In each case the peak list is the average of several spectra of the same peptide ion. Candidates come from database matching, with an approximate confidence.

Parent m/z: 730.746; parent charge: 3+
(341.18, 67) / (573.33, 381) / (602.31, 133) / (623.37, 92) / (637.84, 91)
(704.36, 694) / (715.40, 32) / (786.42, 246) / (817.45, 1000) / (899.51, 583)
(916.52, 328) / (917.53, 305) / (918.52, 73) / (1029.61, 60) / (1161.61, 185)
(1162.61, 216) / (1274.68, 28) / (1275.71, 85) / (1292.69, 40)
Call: YPLEVLAIFDIVLMDLVAR
ID confidence: 99%
Lower-ranked matches: none found
PTMs: none
Molecular formula: C104H168N22O27S
Intensity explained: 94%
Explained peaks:
(341.18, 67) unknown / (573.33, 381) y5 / (602.31, 133) b5 / (623.37, 92) int(PLEVLA) / (637.84, 91) y11-NH3²⁺
(704.36, 694) y6 / (715.40, 32) b6 / (786.42, 246) b7 / (817.45, 1000) y7 / (899.51, 583) b8
(916.52, 328) y8 / (917.53, 305) y8+i / (918.52, 73) unknown / (1029.61, 60) y9 / (1161.61, 185) b10
(1162.61, 216) b10+i / (1274.68, 28) b11 / (1275.71, 85) unknown / (1292.69, 40) unknown

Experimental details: Species sampled: Zea mays. The data were collected using CID fragmentation.